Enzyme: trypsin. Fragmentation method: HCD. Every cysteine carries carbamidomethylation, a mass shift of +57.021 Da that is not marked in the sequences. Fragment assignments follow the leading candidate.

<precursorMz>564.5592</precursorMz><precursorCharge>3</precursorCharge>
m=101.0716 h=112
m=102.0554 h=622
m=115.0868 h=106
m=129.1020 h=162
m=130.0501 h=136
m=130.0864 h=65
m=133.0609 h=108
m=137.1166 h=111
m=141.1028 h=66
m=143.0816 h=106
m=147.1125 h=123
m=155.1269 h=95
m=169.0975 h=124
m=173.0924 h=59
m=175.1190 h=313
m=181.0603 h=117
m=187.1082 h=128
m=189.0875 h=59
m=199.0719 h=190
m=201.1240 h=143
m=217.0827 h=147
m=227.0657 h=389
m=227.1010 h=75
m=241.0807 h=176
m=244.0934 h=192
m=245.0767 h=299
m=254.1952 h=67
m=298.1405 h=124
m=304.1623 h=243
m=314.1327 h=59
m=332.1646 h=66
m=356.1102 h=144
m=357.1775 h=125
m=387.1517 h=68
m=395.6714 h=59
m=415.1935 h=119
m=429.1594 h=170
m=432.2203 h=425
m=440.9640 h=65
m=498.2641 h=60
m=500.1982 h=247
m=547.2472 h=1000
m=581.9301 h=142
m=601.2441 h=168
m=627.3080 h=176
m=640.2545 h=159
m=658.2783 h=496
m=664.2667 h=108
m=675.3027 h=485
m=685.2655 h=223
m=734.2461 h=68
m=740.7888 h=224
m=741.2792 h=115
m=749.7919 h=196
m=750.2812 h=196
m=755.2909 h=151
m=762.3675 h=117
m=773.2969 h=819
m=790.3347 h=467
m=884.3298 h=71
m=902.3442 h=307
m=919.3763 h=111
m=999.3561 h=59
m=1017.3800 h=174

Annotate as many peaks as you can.
  175.1190 y1
  304.1623 y2
  432.2203 y3
  547.2472 y4
  675.3027 y5
  790.3347 y6
  395.6714 y6++
  919.3763 y7
  169.0975 b2
  298.1405 b3
  500.1982 b5
  601.2441 b6
  773.2969 b8
  902.3442 b9
  415.1935 y3-NH3
  640.2545 b7-H2O
  755.2909 b8-H2O
  884.3298 b9-H2O
  999.3561 b10-H2O
  141.1028 a2
  189.0875 int(ES-CO)
  199.0719 int(ES-H2O)
  217.0827 int(ES)
  227.0657 int(DE-H2O)
  227.1010 int(PE)
  244.0934 int(DQ)
  245.0767 int(DE)
  314.1327 int(PES)
  429.1594 int(PESD)
  101.0716 Q immonium
  102.0554 E immonium

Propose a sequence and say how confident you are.
#1 APESDTGDEDQDQER	95%

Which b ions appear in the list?
b2, b3, b5, b6, b8 and b9.

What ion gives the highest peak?
The peak at m/z 547.2472 belongs to y4, i.e. the last 4 residues (DQER), charge 1+.

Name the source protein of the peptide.
Band 4.1-like protein 1 (EPB41L1, Q9H4G0), residues 575 to 589.